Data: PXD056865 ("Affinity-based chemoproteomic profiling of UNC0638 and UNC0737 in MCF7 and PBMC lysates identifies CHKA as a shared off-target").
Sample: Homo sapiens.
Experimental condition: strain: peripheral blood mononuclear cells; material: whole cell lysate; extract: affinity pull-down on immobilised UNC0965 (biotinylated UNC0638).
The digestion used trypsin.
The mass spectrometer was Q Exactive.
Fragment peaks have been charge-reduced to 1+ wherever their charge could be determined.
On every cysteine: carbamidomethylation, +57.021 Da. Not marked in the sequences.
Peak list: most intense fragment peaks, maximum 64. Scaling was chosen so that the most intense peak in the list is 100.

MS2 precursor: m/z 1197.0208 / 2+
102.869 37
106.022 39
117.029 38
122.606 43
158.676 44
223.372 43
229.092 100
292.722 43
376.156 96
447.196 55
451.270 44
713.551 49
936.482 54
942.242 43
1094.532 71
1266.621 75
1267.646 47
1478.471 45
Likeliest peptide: (carb)-NAFACFDEEATGTIQEDYLR
ID confidence: tentative
Close rivals: none in contention
Precursor neutral mass: 2392.027 Da
Labelled peaks: b2 at 229.092; b3 at 376.156; b4 at 447.196; y3 at 451.270; y7 at 936.482; y9 at 1094.532; y11 at 1266.621